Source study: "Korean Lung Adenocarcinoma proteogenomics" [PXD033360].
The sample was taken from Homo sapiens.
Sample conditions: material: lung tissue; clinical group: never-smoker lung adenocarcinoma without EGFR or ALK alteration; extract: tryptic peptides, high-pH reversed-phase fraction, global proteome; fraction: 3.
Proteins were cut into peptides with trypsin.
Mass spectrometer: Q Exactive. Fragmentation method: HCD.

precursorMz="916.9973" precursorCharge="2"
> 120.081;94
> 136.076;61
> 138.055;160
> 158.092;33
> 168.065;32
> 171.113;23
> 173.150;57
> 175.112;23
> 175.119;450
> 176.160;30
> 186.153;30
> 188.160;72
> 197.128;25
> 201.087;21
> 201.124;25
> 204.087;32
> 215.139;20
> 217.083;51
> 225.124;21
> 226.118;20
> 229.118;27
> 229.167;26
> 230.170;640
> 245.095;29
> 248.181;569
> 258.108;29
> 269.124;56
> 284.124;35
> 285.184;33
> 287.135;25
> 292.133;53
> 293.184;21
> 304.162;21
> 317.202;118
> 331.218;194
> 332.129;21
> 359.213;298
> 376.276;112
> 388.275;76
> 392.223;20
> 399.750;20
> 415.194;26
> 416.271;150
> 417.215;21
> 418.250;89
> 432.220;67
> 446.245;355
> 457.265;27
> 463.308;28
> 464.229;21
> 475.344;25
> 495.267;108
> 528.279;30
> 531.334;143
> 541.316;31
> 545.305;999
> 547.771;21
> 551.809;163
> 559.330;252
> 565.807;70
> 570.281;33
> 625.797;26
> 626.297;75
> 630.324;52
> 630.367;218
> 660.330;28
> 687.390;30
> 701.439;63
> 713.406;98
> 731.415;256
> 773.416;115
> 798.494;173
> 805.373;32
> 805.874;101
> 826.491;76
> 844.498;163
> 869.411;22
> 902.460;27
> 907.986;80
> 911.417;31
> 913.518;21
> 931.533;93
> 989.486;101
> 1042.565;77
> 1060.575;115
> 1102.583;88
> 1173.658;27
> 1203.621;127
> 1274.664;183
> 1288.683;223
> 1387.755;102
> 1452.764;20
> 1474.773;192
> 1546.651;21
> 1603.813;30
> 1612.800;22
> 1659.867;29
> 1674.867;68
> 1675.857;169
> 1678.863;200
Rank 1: (tmt)-ESLATLSELDLGAER (confidence 99%)
Formula: C75[13C]4H134N19[15N]O29; Mass error: +3.8 ppm; Bonds covered: 13 of 14; Source protein: RAS protein activator like-3 (RASAL3, Q86YV0); Protein positions: 230-244; Protein's organism: Homo sapiens; Neutral mass: 1831.980 Da
Fragment annotation: 545.31 = y5, 230.17 = tag ion, 175.12 = y1, 446.25 = b2, 359.21 = b1, 731.42 = b5, 559.33 = b3, 1288.68 = b10, 630.37 = b4, 331.22 = a1, 1474.77 = y14, 1274.66 = y12, 844.50 = b6, 531.33 = a3, 1203.62 = y11, 1060.58 = b8, 773.42 = y7, 1387.76 = y13, 989.49 = y9, 713.41 = b5-H2O, 931.53 = b7, 418.25 = a2, 1102.58 = y10, 907.99 = precursor-H2O^2+, 1042.57 = b8-H2O, 826.49 = b6-H2O, 432.22 = y4, 217.08 = int(SE), 158.09 = y1-NH3, 541.32 = b3-H2O, 528.28 = y5-NH3, 258.11 = int(GAE), 660.33 = y6, 229.12 = int(LD), 1173.66 = b9, 902.46 = y8, 415.19 = y4-NH3, 197.13 = int(TL-H2O), 201.12 = int(SL), 287.14 = y2-NH3, 171.11 = int(LG), 304.16 = y2, 201.09 = int(AE), 913.52 = b7-H2O, 215.14 = int(TL)